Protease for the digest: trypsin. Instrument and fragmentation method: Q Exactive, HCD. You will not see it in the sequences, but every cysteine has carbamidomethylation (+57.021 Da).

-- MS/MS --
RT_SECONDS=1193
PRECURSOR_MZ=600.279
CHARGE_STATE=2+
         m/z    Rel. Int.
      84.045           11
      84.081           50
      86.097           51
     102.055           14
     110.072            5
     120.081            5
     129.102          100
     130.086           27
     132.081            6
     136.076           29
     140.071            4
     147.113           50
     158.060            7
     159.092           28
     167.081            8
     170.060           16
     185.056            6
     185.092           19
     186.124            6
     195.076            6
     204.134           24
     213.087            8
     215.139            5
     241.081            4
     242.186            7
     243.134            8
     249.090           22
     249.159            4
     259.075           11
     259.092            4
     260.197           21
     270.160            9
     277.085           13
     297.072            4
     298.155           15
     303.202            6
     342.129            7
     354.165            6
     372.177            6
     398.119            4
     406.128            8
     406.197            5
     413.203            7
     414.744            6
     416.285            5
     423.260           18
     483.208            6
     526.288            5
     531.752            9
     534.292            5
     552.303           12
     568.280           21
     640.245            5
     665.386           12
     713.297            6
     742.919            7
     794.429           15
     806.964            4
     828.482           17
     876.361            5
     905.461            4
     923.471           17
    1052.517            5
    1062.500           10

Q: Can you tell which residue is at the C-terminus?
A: K, that is, lysine.

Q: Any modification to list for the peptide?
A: Yes, list oxidation on M1.

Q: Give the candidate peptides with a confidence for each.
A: M(+15.99)EEELEYLK (99%)

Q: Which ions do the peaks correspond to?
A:
| m/z | ion |
|---|---|
| 147.113 | y_1 |
| 260.197 | y_2 |
| 423.260 | y_3 |
| 552.303 | y_4 |
| 665.386 | y_5 |
| 794.429 | y_6 |
| 923.471 | y_7 |
| 1052.517 | y_8 |
| 277.085 | b_2 |
| 406.128 | b_3 |
| 129.102 | y_1-H2O |
| 130.086 | y_1-NH3 |
| 242.186 | y_2-H2O |
| 534.292 | y_4-H2O |
| 905.461 | y_7-H2O |
| 213.087 | b_2-CH4SO |
| 259.075 | b_2-H2O |
| 342.129 | b_3-CH4SO |
| 713.297 | b_6-CH4SO |
| 876.361 | b_7-CH4SO |
| 249.090 | a_2 |
| 568.280 | p-CH4SO²⁺ |
| 354.165 | internal EEL-H2O |
| 372.177 | internal EEL |
| 406.197 | internal LEY |
| 84.045 | E-H2O immonium |
| 84.081 | K-NH3 immonium |
| 86.097 | L/I immonium |
| 102.055 | E immonium |
| 136.076 | Y immonium |

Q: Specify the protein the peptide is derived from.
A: Transcription elongation factor GreA (greA, F4LSX9, Tepidanaerobacter acetatoxydans), residues 16 to 24.

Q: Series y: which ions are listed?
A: y1, y2, y3, y4, y5, y6, y7 and y8.